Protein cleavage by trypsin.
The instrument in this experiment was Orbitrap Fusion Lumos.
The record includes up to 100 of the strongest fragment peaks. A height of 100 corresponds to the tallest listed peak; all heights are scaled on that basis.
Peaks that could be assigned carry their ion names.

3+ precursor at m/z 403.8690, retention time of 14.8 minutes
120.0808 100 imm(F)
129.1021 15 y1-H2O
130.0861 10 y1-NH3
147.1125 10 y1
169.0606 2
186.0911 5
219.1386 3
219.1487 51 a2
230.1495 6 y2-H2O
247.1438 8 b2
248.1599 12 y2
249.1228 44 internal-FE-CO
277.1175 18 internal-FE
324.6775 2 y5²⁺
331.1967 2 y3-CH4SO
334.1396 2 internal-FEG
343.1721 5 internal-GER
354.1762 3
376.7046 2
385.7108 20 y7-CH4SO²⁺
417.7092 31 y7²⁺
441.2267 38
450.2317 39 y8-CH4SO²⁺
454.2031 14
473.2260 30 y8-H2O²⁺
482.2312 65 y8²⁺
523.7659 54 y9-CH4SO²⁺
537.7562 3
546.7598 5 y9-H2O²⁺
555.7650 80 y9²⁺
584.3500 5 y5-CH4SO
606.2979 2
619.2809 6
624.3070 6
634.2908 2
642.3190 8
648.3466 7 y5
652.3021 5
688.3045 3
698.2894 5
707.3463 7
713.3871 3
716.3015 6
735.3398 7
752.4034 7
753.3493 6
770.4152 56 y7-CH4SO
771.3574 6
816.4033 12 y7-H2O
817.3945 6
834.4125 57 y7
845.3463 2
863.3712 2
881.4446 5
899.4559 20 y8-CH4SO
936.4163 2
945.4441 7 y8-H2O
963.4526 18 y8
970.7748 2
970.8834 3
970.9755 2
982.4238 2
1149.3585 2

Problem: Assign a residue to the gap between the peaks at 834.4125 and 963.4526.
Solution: A residue mass of 129.0426, that of glutamate (E), matches the observed gap of 129.0401.

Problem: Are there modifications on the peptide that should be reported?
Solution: Yes. What should be reported: oxidation on M8.

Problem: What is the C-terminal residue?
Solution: Lysine, symbol K.

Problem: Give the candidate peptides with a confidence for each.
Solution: VFEGERPM[Oxidation]TK
How sure: confident
Competing matches: -

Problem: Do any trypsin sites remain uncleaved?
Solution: Zero missed sites.